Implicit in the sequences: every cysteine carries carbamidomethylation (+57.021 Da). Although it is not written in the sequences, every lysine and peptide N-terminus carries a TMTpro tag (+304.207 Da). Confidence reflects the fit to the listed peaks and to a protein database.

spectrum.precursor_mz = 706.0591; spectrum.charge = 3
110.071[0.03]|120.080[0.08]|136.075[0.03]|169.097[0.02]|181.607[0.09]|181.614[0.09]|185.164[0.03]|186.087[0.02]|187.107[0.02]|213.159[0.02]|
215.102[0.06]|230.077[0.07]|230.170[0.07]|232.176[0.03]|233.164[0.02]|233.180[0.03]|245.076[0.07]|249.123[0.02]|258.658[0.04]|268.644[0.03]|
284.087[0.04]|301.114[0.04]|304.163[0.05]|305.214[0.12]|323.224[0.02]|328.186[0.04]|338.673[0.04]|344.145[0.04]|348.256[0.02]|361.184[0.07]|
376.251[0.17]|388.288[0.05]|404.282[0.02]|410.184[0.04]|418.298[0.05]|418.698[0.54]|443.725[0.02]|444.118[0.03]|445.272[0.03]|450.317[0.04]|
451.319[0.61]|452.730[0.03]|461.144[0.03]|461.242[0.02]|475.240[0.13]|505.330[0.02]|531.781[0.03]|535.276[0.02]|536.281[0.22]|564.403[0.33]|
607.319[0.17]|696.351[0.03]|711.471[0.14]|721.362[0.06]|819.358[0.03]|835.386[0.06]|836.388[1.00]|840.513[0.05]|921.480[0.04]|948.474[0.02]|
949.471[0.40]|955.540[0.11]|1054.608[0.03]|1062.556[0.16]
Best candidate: ACANDLLVDEFLK - 99%
Precursor mass error: +1.1 ppm
Share of listed intensity explained: 69%
Organism: Homo sapiens
Neutral mass: 2115.155 Da
Fragment assignments:
110.071[0.03] [?]|120.080[0.08] [immonium F]|136.075[0.03] [?]|169.097[0.02] [?]|181.607[0.09] [?]|181.614[0.09] [?]|185.164[0.03] [int LV-CO]|186.087[0.02] [int AN]|187.107[0.02] [int VD-CO]|213.159[0.02] [int LV]|
215.102[0.06] [int VD]|230.077[0.07] [int ND]|230.170[0.07] [?]|232.176[0.03] [?]|233.164[0.02] [?]|233.180[0.03] [?]|245.076[0.07] [int DE]|249.123[0.02] [?]|258.658[0.04] [?]|268.644[0.03] [?]|
284.087[0.04] [?]|301.114[0.04] [int AND]|304.163[0.05] [?]|305.214[0.12] [tag ion]|323.224[0.02] [?]|328.186[0.04] [int LVD]|338.673[0.04] [?]|344.145[0.04] [int VDE]|348.256[0.02] [a1]|361.184[0.07] [?]|
376.251[0.17] [b1]|388.288[0.05] [?]|404.282[0.02] [?]|410.184[0.04] [?]|418.298[0.05] [?]|418.698[0.54] [?]|443.725[0.02] [?]|444.118[0.03] [?]|445.272[0.03] [?]|450.317[0.04] [?]|
451.319[0.61] [y1]|452.730[0.03] [?]|461.144[0.03] [int CAND]|461.242[0.02] [?]|475.240[0.13] [?]|505.330[0.02] [?]|531.781[0.03] [?]|535.276[0.02] [?]|536.281[0.22] [b2]|564.403[0.33] [y2]|
607.319[0.17] [b3]|696.351[0.03] [?]|711.471[0.14] [y3]|721.362[0.06] [b4]|819.358[0.03] [b5-NH3]|835.386[0.06] [?]|836.388[1.00] [b5]|840.513[0.05] [y4]|921.480[0.04] [a6]|948.474[0.02] [?]|
949.471[0.40] [b6]|955.540[0.11] [y5]|1054.608[0.03] [y6]|1062.556[0.16] [b7]

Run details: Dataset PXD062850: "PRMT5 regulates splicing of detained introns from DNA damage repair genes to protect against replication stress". The sample is from Homo sapiens. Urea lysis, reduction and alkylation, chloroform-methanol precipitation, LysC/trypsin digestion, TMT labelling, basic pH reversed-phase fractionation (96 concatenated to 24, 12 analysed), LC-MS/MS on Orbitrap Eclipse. Sample details: material: Merkel cell carcinoma cells. Protease: trypsin. Acquisition: HCD on Orbitrap Eclipse.